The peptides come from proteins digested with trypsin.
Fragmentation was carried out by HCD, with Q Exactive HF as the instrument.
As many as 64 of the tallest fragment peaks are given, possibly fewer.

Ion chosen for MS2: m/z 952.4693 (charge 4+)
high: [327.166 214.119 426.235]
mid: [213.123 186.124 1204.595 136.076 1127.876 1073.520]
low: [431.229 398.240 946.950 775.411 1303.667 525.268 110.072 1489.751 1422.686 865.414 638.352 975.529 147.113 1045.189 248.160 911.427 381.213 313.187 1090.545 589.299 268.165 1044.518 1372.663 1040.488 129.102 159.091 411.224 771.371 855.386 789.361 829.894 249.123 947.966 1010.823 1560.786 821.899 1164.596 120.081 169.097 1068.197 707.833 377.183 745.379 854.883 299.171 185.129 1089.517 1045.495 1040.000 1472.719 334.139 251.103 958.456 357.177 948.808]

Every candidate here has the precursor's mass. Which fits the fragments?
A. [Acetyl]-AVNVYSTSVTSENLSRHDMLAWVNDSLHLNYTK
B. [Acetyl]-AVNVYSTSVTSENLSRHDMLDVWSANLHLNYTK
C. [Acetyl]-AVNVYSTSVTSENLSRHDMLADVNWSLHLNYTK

A

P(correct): 99%
Labelled peaks:
110.072: H immonium
129.102: y1-H2O
136.076: Y immonium
147.113: y1
159.091: W immonium
185.129: a2
186.124: internal VN-CO
213.123: b2
214.119: internal VN
248.160: y2
251.103: internal YS
299.171: a3
313.187: internal VNV
327.166: b3
357.177: internal ENL
377.183: internal NVY
398.240: a4
411.224: y3
426.235: b4
525.268: y4
589.299: b5
638.352: y5
745.379: y12²⁺
775.411: y6
947.966: precursor-H2O⁴⁺
948.808: y24³⁺
975.529: y8
1010.823: y26³⁺
1044.518: y27³⁺
1073.520: y28³⁺
1090.545: y9
1127.876: y29³⁺
1204.595: y10
1303.667: y11
1422.686: y24²⁺
1472.719: y12-NH3
1489.751: y12
1560.786: y13